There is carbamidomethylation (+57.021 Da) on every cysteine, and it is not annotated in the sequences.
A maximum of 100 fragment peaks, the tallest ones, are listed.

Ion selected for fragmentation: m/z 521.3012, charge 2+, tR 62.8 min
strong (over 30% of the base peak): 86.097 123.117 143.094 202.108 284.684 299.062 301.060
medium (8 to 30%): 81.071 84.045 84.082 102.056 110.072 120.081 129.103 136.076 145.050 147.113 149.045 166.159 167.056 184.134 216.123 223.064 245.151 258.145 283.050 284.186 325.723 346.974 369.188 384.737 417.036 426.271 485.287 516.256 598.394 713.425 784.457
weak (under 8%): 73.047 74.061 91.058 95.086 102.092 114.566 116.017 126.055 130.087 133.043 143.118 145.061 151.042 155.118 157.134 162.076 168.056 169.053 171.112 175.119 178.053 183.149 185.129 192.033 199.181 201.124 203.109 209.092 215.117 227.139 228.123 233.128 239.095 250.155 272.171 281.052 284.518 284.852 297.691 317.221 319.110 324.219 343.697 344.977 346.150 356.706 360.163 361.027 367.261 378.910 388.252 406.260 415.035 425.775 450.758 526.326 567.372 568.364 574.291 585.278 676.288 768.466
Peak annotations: immonium K-NH3 84.082, immonium L/I 86.097, y1-H2O 129.103, y1-NH3 130.087, b2 145.061, y1 147.113, b3 258.145, y3 317.221, y4 388.252, y6 598.394, y7 713.425, y8 784.457
Likeliest peptide: SGLADPLAGLK, confident, 99%
Modifications: none | Chemical formula: C46H80N12O15 | Precursor mass error: +1.2 ppm | Matched intensity: 20% | Bonds covered: 7 of 10 | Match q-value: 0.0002 | Source protein: protein disulfide-isomerase (Pdi1, D8LR34) | Location: 281-291 | Protein's organism: Ectocarpus siliculosus | Observed mass: 1040.588 Da

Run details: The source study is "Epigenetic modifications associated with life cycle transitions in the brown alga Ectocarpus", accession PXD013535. Sample species: Ectocarpus siliculosus. Experimental condition: strain: Ec32; material: histones from isolated nuclei; extract: acid-extracted histones, SDS-PAGE gel band, protease digest. Proteins were cut into peptides with trypsin. Spectra were acquired by HCD fragmentation; the instrument was Q Exactive HF-X.